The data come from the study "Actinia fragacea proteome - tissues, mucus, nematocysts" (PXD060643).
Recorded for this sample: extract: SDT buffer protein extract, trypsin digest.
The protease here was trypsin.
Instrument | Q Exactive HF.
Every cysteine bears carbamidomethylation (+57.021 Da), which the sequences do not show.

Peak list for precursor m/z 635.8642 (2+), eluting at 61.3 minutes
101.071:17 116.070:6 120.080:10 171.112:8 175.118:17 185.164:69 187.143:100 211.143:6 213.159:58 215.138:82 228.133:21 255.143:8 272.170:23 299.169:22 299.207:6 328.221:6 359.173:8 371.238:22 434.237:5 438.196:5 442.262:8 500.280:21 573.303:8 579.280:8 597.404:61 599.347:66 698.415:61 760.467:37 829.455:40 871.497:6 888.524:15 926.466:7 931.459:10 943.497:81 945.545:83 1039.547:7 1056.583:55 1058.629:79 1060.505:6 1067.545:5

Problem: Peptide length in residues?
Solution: The peptide has 11 residues.

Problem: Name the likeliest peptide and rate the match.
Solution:
1. TLLNMVVEVPR (confidence 0.99)

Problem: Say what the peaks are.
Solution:
175.12 y1
187.14 a2
215.14 b2
228.13 int LN
255.14 y2-NH3
272.17 y2
328.22 b3
359.17 int LNM
371.24 y3
442.26 b4
500.28 y4
573.30 b5
599.35 y5
698.42 y6
829.46 y7
926.47 y8-NH3
943.50 y8
1039.55 y9-NH3
1056.58 y9

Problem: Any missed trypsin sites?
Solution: No.

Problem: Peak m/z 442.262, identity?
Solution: The ion at m/z 442.262 is b4, corresponding to the first 4 residues (TLLN), charge 1+.

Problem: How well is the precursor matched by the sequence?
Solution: Since the calculated m/z is 635.8630, the error works out to +1.9 ppm.